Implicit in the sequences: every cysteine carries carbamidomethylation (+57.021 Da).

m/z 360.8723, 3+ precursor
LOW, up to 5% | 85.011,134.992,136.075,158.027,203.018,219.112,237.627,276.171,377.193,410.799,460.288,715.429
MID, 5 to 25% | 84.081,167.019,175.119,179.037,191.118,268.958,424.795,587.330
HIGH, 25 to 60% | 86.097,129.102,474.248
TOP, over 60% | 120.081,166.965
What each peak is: 175.119 (y1 +R); 377.193 (y3 +AM); 474.248 (y4 +P); 237.627 (y4^2+); 587.330 (y5 +L); 715.429 (y6 +K); 219.112 (b2 +FA); 191.118 (a2); 276.171 (internal-FK); 460.288 (internal-AFKL); 84.081 (K-NH3 immonium); 86.097 (L/I immonium); 120.081 (F immonium)
Top hit: FAFKLPAMR - 0.99
Matched intensity: 52%
Backbone bonds with an ion: 6 of 8
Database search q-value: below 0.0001
From protein: 3-deoxy-D-manno-octulosonic acid transferase (waaA, Q88D99)
Location: 39-47
Protein's organism: Pseudomonas putida
Measured neutral mass: 1079.595 Da
Stretches of unproven order: F1-A2, A7-M8

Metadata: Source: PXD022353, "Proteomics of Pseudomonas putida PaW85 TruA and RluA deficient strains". Organism(s): Pseudomonas putida KT2440. Protease for the digest: trypsin. Instrument | LTQ Orbitrap XL.